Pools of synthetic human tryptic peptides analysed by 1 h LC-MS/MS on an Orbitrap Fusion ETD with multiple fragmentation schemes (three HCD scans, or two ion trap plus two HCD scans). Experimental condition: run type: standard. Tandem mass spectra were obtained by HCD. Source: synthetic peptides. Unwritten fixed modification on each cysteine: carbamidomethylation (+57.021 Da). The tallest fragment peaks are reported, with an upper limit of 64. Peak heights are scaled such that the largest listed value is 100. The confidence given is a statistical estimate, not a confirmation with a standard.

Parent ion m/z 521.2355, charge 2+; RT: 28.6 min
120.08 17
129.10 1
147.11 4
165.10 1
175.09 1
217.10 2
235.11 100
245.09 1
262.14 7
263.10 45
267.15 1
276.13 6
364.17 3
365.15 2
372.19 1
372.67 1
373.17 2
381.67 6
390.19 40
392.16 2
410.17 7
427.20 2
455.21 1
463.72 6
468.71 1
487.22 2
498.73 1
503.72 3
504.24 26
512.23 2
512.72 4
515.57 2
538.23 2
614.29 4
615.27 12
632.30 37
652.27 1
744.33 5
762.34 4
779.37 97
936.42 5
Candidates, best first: {"DFFQNQDK": 0.99}
Mods: none
Formula: C46H64N12O16
Calculated monoisotopic mass: 1040.4563 Da
Mass error: +0.1 ppm
Peak labels:
a2+: 235.11
y6+: 779.37
b2+: 263.10
y6++: 390.19
y5+: 632.30
y4+: 504.24
F immonium: 120.08
y5-NH3+: 615.27
b3+: 410.17
y2+: 262.14
y7++: 463.72
internal-FQ: 276.13
y6-NH3++: 381.67
y6-NH3+: 762.34
y5-H2O+: 614.29
precursor-NH3++: 512.72
y1+: 147.11
y4-NH3+: 487.22
b3-H2O+: 392.16
y3-NH3+: 373.17
b4+: 538.23
precursor-H2O++: 512.23
y1-H2O+: 129.10
b2-H2O+: 245.09
y7-NH3++: 455.21
b5+: 652.27
y3-H2O+: 372.19